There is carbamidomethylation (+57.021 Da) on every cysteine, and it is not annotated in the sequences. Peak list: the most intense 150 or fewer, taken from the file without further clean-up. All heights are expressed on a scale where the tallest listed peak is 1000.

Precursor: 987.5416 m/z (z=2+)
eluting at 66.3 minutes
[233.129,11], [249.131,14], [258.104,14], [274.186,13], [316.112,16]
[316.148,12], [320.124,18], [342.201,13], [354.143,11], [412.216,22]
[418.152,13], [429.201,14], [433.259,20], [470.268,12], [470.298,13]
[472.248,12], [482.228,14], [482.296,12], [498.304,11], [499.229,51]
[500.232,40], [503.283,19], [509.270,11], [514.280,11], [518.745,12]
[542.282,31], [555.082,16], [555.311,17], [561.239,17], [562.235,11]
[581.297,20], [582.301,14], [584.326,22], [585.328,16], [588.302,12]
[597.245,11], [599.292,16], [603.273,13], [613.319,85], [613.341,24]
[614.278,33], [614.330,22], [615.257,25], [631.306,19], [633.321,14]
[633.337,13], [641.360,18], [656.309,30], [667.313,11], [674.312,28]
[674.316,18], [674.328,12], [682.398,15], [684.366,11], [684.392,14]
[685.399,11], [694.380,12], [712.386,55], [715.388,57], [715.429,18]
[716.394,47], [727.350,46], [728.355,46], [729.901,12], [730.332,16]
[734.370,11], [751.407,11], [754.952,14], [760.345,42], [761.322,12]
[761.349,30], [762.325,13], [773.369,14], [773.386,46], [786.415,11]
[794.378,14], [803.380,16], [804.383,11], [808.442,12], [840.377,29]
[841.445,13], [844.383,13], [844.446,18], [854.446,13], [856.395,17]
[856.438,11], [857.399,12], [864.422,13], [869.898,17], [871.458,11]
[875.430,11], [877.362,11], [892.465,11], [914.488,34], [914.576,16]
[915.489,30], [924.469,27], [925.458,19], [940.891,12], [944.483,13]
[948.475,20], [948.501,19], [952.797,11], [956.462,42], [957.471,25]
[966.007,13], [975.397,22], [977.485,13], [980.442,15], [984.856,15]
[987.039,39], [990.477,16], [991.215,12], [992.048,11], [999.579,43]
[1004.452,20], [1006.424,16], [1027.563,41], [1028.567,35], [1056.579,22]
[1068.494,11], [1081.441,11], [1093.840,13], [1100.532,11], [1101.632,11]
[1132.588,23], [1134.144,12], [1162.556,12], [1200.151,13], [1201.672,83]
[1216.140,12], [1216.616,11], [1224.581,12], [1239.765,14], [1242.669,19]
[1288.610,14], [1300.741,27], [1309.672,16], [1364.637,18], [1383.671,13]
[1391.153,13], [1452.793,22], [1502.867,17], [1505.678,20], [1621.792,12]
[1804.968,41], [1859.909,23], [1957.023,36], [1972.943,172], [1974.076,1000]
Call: VACETLVTTGQVVLAGEVK
Reliability: probable, 90%
Modified residues: only the fixed ones
Formula: C85H148N22O29S
Error: +9.3 ppm
Bonds covered: 6 of 18
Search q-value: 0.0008
Source protein: S-adenosylmethionine synthase (metK, A0A3M7LEA7)
Location: 39-57
Species: Chryseobacterium nematophagum
Residues whose order the peaks leave open: V1-T5, G10-V12, V13-L14, A15-K19
Interpreted peaks: 503.283 y5, 715.429 y7, 999.579 y10, 1201.672 y12, 1300.741 y13, 561.239 b5, 674.316 b6, 773.386 b7, 656.309 b6-H2O

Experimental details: Origin (species): Chryseobacterium nematophagum. Recorded for this sample: material: culture supernatant (secreted proteins); time: overnight culture; extract: TCA precipitation. Proteolysis was carried out with trypsin. Run on timsTOF HT.